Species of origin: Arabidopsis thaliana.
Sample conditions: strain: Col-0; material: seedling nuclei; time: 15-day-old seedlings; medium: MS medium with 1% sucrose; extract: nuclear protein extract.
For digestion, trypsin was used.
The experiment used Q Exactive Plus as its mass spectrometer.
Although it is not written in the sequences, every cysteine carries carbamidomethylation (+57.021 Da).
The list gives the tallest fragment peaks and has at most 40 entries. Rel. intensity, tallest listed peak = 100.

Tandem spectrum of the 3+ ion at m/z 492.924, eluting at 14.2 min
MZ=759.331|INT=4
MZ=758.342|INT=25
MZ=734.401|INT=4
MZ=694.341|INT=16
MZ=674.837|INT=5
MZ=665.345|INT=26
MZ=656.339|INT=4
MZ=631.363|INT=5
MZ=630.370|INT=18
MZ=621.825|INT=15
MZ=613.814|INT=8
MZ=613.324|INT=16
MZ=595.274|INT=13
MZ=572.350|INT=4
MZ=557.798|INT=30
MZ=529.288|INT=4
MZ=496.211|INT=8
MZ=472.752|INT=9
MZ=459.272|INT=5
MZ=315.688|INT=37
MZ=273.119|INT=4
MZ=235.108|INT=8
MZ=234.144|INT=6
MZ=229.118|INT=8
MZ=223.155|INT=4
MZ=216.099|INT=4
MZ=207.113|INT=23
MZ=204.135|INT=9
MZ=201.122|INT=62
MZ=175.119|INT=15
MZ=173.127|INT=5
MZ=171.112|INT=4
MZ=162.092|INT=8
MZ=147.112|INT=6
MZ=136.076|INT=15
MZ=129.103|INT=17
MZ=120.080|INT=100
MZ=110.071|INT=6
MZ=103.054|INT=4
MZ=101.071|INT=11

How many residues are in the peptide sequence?
Number of residues: 13.

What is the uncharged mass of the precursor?
(m/z − 1.00728) × 3 = 1475.750 Da.

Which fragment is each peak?
* 175.12 = y1
* 630.37 = y5
* 315.69 = y5++
* 472.75 = y8++
* 529.29 = y9++
* 557.80 = y10++
* 621.83 = y11++
* 665.35 = y12++
* 235.11 = b2
* 613.32 = y11-NH3++
* 656.34 = y12-H2O++
* 207.11 = a2
* 171.11 = int GL
* 216.10 = int SQ
* 273.12 = int SQG
* 101.07 = imm. Q
* 120.08 = imm. F

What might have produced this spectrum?
1. FSQGLAQDPTTRR (0.99)

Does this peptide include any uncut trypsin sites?
Missed cleavage count: 1; located after R12.

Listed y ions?
y1, y5, y8, y9, y10, y11 and y12.

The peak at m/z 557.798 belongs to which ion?
Peak at m/z 557.798, assigned y10++: the last 10 residues (GLAQDPTTRR), charge 2+.